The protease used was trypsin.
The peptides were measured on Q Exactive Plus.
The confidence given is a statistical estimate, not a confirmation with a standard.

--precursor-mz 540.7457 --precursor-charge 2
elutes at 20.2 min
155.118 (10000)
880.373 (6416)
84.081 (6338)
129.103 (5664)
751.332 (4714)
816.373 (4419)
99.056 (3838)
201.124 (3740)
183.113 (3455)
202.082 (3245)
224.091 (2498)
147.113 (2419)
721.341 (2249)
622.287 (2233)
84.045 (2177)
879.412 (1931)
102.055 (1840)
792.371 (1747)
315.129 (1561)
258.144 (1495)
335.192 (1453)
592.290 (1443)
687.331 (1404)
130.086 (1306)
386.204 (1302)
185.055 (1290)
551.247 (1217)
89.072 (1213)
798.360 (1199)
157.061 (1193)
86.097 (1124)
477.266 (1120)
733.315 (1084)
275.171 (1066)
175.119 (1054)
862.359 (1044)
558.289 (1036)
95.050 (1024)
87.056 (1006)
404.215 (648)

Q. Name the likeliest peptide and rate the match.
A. {"SNSAEDAASTK": "99%"}

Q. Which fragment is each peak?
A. 84.045: imm E-H2O; 84.081: imm K-NH3; 87.056: imm N; 102.055: imm E; 129.103: y1-H2O; 130.086: y1-NH3; 147.113: y1; 185.055: b2-NH3; 202.082: b2; 335.192: y3; 477.266: y5; 592.290: y6; 721.341: y7; 792.371: y8; 879.412: y9

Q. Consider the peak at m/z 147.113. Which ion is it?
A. The ion y1 accounts for m/z 147.113: the last residue (K), charge 1+.

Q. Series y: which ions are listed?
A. y1, y3, y5, y6, y7, y8 and y9.

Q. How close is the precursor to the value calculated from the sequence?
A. The m/z calculates to 540.7438, so the error is +3.5 ppm.